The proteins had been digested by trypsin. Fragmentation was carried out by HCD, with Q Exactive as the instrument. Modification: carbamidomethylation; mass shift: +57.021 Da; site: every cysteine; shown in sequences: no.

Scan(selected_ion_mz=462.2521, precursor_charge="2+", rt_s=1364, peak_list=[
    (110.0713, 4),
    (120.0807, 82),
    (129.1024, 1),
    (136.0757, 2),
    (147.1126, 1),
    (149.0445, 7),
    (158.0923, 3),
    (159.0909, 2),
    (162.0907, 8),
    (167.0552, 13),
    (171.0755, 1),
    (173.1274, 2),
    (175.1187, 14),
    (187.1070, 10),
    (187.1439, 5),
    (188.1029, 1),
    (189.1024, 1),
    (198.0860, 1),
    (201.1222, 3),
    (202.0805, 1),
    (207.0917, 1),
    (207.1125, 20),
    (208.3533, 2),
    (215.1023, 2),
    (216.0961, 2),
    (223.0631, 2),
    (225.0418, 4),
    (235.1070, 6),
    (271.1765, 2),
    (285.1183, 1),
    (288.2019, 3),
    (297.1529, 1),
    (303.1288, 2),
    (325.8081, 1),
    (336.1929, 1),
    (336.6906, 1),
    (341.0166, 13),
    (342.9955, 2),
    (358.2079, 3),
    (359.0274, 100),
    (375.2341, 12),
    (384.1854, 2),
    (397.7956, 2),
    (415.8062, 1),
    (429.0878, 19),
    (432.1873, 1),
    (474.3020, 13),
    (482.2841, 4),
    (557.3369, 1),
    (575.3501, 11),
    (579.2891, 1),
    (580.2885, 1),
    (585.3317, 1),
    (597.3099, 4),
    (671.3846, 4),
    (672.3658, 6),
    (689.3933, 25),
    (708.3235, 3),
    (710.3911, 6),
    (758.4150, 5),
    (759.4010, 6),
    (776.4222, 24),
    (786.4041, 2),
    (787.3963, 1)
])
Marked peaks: y1 175.1187, y2 288.2019, y3 375.2341, y4 474.3020, y5 575.3501, y6 689.3933, y7 776.4222, b2 235.1070, y1-NH3 158.0923, y2-NH3 271.1765, y3-NH3 358.2079, y5-H2O 557.3369, y6-H2O 671.3846, y6-NH3 672.3658, y6-H2O++ 336.1929, y7-H2O 758.4150, y7-NH3 759.4010, b4-H2O 432.1873, a2 207.1125, internal TV-CO 173.1274, internal VS 187.1070, internal NT-CO 188.1029, internal NT-H2O 198.0860, internal TV 201.1222, internal SN 202.0805, internal NT 216.0961, internal SNT-H2O 285.1183, internal SNT 303.1288, immonium F 120.0807
Leading candidate: FSNTVSLR
Est. probability: 99%
Mods: none; Calculated monoisotopic mass: 922.4872 Da; Mass error: +2.6 ppm; Matched intensity: 54%; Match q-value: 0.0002